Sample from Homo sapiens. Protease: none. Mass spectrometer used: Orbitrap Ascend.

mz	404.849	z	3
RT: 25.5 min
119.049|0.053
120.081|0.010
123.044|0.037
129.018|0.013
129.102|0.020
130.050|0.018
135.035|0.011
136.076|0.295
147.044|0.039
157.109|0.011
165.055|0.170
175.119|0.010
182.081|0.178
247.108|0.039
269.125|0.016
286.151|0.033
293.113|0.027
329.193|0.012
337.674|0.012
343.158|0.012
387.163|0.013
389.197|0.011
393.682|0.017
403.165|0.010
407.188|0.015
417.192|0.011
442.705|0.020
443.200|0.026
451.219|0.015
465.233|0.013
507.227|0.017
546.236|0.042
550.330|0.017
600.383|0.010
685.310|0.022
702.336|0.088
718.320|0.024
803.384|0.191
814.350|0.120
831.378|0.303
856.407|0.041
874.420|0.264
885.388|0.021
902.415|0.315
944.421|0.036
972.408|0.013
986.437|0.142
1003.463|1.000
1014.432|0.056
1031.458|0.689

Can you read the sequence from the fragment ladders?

Precursor m/z 404.849 at 3+ works out to 1211.525 Da neutral mass.

Take a proton (1.007) as the start and read the b series from the N-terminus:
b2 286.151: +285.144 = maybe E + R, or V + W; order not shown
b3 417.192: +131.041 = M
b4 546.236: +129.044 = E
b5 702.336: +156.100 = R
b6 831.378: +129.042 = E
b7 902.415: +71.037 = A
b8 1031.458: +129.043 = E
Whole peptide (MH+, less water) minus the last b ion: 163.06 = Y

The steps fix [gap 285.144]MEREAEY, where a mass stands for residues that they leave open.

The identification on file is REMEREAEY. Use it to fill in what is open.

RE accounts for the 285.144 gap (calc. 285.144).
Its calculated mass is 1211.524 Da, and the precursor gives 1211.525.

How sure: firm, 99%
Peak labels: 182.081 y1, 286.151 b2, 417.192 b3, 546.236 b4, 702.336 b5, 831.378 b6, 902.415 b7, 1031.458 b8, 293.113 y2-H2O, 269.125 b2-NH3, 685.310 b5-NH3, 343.158 b5-NH3++, 814.350 b6-NH3, 407.188 b6-H2O++, 885.388 b7-NH3, 442.705 b7-H2O++, 443.200 b7-NH3++, 1014.432 b8-NH3, 507.227 b8-H2O++, 389.197 a3, 803.384 a6, 874.420 a7, 1003.463 a8, 136.076 Imm-Y